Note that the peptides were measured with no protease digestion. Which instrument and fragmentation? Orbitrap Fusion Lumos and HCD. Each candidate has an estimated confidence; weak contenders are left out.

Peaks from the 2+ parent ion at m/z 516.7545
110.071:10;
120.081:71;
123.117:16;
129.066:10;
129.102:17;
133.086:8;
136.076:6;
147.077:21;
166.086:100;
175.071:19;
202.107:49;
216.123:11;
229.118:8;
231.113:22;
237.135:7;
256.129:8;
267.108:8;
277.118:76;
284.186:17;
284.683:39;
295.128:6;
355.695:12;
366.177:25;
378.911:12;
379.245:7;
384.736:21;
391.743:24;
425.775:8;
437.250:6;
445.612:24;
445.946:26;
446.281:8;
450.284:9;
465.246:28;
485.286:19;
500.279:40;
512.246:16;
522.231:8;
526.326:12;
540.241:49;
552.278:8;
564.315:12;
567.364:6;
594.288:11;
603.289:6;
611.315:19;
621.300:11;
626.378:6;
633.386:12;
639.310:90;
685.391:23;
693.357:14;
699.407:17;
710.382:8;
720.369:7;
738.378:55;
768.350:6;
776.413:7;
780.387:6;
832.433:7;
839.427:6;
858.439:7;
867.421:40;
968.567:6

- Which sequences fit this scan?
  SSVEHVVEF
P(correct): 98%

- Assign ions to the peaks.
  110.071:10 imm H;
120.081:71 imm F;
123.117:16 unassigned;
129.066:10 unassigned;
129.102:17 unassigned;
133.086:8 unassigned;
136.076:6 unassigned;
147.077:21 a2;
166.086:100 y1;
175.071:19 b2;
202.107:49 unassigned;
216.123:11 unassigned;
229.118:8 internal-VE;
231.113:22 unassigned;
237.135:7 internal-HV;
256.129:8 b3-H2O;
267.108:8 internal-EH;
277.118:76 y2-H2O;
284.186:17 unassigned;
284.683:39 unassigned;
295.128:6 y2;
355.695:12 unassigned;
366.177:25 internal-VEH;
378.911:12 unassigned;
379.245:7 unassigned;
384.736:21 unassigned;
391.743:24 unassigned;
425.775:8 unassigned;
437.250:6 unassigned;
445.612:24 unassigned;
445.946:26 unassigned;
446.281:8 unassigned;
450.284:9 unassigned;
465.246:28 internal-VEHV;
485.286:19 unassigned;
500.279:40 unassigned;
512.246:16 a5;
522.231:8 b5-H2O;
526.326:12 unassigned;
540.241:49 b5;
552.278:8 unassigned;
564.315:12 unassigned;
567.364:6 unassigned;
594.288:11 unassigned;
603.289:6 unassigned;
611.315:19 a6;
621.300:11 b6-H2O;
626.378:6 unassigned;
633.386:12 unassigned;
639.310:90 b6;
685.391:23 unassigned;
693.357:14 unassigned;
699.407:17 unassigned;
710.382:8 a7;
720.369:7 b7-H2O;
738.378:55 b7;
768.350:6 unassigned;
776.413:7 unassigned;
780.387:6 unassigned;
832.433:7 unassigned;
839.427:6 a8;
858.439:7 y7;
867.421:40 b8;
968.567:6 unassigned

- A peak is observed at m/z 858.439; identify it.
  The m/z 858.439 peak is y7, meaning the last 7 residues (VEHVVEF), charge 1+.

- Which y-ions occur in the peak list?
  y1, y2 and y7.

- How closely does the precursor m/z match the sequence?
  m/z calculated: 516.7535. Resulting error: +2.0 ppm.